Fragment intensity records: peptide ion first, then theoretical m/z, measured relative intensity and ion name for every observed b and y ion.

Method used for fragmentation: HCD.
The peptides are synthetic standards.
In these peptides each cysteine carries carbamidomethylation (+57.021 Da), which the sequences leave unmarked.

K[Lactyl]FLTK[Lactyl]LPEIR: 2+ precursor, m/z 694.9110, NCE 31
175.1190 18 y1
288.2030 10 y2
348.1918 17 b2
414.2529 1 y6 2+
417.2456 1 y3
438.2655 1 b6 2+
461.2758 8 b3
514.2984 16 y4
562.3235 1 b4
627.3824 8 y5
762.4396 1 b5
827.4985 100 y6
875.5237 1 b6
928.5462 15 y7
1041.6302 13 y8
1188.6987 3 y9

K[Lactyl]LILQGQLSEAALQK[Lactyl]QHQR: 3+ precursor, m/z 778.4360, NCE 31
175.1190 40 y1
303.1775 14 y2
314.2074 100 b2
427.2915 58 b3
440.2365 27 y3
448.7385 5 y6 2+
483.8028 3 b8 2+
540.3755 8 b4
540.7991 5 y8 2+
568.2950 4 y4
640.8389 8 y10 2+
668.4341 2 b5
684.3549 2 y11 2+
725.4556 1 b6
740.8970 6 y12 2+
768.4111 15 y5
804.9263 5 y13 2+
833.4370 22 y14 2+
896.4697 15 y6
897.4663 36 y15 2+
954.0083 21 y16 2+
966.5983 2 b8
1009.5538 15 y7
1010.5504 45 y17 2+
1053.6302 1 b9
1067.0924 2 y18 2+
1080.5908 10 y8
1151.6279 13 y9
1280.6705 4 y10
1367.7026 14 y11
1480.7866 4 y12
1665.8667 2 y14

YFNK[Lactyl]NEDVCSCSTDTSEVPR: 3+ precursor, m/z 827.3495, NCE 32
175.1190 31 y1
272.1717 100 y2
311.1390 12 b2
313.1526 2 b4 2+
344.6848 1 y6 2+
371.2401 31 y3
425.1819 10 b3
434.6954 4 b6 2+
452.7222 1 y8 2+
492.2089 13 b7 2+
500.2827 12 y4
541.7431 1 b8 2+
587.3148 38 y5
619.7695 1 y11 2+
625.2980 15 b4
665.2744 1 b10 2+
688.3624 42 y6
739.3409 6 b5
803.3893 45 y7
868.3835 9 b6
904.4371 31 y8
928.3753 1 y16 2+
983.4105 34 b7
991.4691 45 y9
1082.4789 19 b8
1085.4548 1 y18 2+
1238.5317 1 y11
1242.5095 1 b9
1329.5416 1 b10

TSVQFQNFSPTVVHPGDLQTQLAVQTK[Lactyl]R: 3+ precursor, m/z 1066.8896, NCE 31
175.1190 18 y1
189.0870 24 b2
288.1554 13 b3
416.2140 36 b4
476.2827 10 y3
563.2824 13 b5
604.3413 17 y4
691.3409 6 b6
703.4097 8 y5
774.4468 12 y6
813.9441 18 y14 2+
863.9310 1 b16 2+
882.4736 23 y15 2+
887.5309 7 y7
932.0078 8 y16 2+
952.4523 8 b8
981.5420 7 y17 2+
1015.5895 6 y8
1032.0658 3 y18 2+
1080.5922 81 y19 2+
1092.5397 1 b20 2+
1116.6372 14 y9
1124.1083 100 y20 2+
1156.5690 1 b21 2+
1197.6425 47 y21 2+
1244.6957 5 y10
1248.6295 2 b23 2+
1254.6639 72 y22 2+
1318.6932 40 y23 2+
1357.7798 11 y11
1392.2274 61 y24 2+
1435.7216 1 b13
1456.2567 12 y25 2+
1472.8068 2 y12
1505.7909 4 y26 2+
1512.7749 1 b27 2+
1529.8282 2 y13
1572.7805 1 b14
1626.8810 42 y14
1763.9398 6 y15
1863.0083 2 y16